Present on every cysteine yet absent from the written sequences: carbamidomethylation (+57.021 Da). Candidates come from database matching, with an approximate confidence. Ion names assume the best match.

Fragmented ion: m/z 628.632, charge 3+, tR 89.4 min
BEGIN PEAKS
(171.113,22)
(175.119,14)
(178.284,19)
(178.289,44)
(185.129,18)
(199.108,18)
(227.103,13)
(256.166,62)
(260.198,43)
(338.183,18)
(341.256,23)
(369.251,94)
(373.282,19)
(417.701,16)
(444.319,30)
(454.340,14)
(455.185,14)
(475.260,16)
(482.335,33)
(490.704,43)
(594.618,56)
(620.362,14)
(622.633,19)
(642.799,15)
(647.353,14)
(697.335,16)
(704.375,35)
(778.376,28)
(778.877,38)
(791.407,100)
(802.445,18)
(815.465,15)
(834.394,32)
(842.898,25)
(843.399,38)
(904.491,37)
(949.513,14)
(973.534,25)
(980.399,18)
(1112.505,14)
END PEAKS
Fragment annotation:
- y1 +R, 175.119
- y5, 647.353
- y6 +G, 704.375
- y7 +S, 791.407
- y8 +L, 904.491
- b8, 980.399
- prec-H2O³⁺, 622.633
Best match: CEFMINNALSGVEPFR [90%]
Calculated monoisotopic mass: 1882.8706 Da
Cleavages seen: 5 of 15
Measured neutral mass: 1882.874 Da
Order not shown by the fragments: C1-A8, V12-F15

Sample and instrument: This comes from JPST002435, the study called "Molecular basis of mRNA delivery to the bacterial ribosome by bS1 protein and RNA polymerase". Sample organism: Escherichia coli. Sample details: fraction: peptide SEC fraction 10. Digested with trypsin. These are HCD spectra acquired on Orbitrap Fusion Lumos.